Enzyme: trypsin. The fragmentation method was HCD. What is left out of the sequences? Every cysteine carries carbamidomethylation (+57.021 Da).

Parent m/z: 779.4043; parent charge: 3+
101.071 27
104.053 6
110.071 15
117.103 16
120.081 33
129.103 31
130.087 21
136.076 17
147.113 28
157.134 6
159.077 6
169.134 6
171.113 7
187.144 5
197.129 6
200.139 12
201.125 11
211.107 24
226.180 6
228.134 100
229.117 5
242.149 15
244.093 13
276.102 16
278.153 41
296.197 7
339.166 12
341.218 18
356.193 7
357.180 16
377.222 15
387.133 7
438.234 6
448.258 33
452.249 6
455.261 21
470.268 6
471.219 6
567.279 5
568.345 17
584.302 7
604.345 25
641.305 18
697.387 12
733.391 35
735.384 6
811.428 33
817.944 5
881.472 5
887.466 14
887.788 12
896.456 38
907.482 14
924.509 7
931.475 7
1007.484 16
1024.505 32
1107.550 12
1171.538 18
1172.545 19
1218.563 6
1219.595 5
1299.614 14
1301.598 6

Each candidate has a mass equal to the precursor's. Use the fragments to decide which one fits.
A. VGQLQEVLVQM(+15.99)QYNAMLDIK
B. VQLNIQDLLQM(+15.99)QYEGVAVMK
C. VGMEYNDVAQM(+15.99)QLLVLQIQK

Best fit: B

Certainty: confident
Ions assigned: 101.071 [Imm-Q], 104.053 [Imm-M], 129.103 [y_1-H2O], 130.087 [y_1-NH3], 136.076 [Imm-Y], 147.113 [y_1], 171.113 [internal-VA], 200.139 [a_2], 201.125 [internal-DL-CO], 211.107 [b_2-NH3], 228.134 [b_2], 229.117 [internal-DL], 242.149 [internal-QL], 244.093 [internal-QD], 276.102 [internal-QM(+15.99)], 278.153 [y_2], 341.218 [b_3], 356.193 [internal-QLN], 377.222 [y_3], 438.234 [b_4-NH3], 448.258 [y_4], 455.261 [b_4], 471.219 [internal-NIQD], 568.345 [b_5], 604.345 [y_6], 641.305 [y_11-H2O++], 733.391 [y_7], 811.428 [b_7], 896.456 [y_8], 907.482 [b_8-NH3], 924.509 [b_8], 1007.484 [y_9-NH3], 1024.505 [y_9], 1107.550 [y_10-CH4SO], 1171.538 [y_10], 1172.545 [y_10 isotope], 1299.614 [y_11]